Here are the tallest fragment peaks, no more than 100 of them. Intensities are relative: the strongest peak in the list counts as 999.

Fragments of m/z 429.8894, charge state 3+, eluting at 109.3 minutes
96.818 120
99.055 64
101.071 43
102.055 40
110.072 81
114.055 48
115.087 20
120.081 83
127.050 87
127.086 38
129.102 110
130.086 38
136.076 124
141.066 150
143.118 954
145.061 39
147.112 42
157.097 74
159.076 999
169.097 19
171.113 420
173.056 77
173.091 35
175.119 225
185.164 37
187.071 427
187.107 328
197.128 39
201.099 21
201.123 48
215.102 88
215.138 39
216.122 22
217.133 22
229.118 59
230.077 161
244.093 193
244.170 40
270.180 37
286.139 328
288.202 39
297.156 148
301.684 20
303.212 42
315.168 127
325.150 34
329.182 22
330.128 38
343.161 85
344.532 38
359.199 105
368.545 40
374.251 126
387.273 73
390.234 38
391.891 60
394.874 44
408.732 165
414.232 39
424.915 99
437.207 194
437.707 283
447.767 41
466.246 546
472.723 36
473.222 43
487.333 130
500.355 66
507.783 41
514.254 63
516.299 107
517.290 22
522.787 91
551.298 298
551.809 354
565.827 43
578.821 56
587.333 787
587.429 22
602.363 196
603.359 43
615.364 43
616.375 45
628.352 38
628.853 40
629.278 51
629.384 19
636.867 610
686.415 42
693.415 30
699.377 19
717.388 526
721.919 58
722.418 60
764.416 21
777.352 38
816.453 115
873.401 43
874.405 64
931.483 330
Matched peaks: 175.119 y1, 303.212 y2, 374.251 y3, 487.333 y4, 244.170 y4^2, 602.363 y5, 301.684 y5^2, 717.388 y6, 359.199 y6^2, 816.453 y7, 408.732 y7^2, 931.483 y8, 466.246 y8^2, 522.787 y9^2, 551.298 y10^2, 187.071 b2, 244.093 b3, 699.377 y6-H2O, 159.076 a2, 286.139 GID internal, 330.128 DVD internal
Candidate sequences:
  DAGIDVDDIAKR: secure
Modified residues: none
Chemical formula: C53H90N16O21
Error: -0.2 ppm
Precursor neutral mass: 1286.646 Da
Order taken from the database: D1-A2

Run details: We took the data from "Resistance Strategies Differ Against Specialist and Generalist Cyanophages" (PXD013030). Protease for the digest: trypsin. Data were collected with HCD fragmentation on Q Exactive.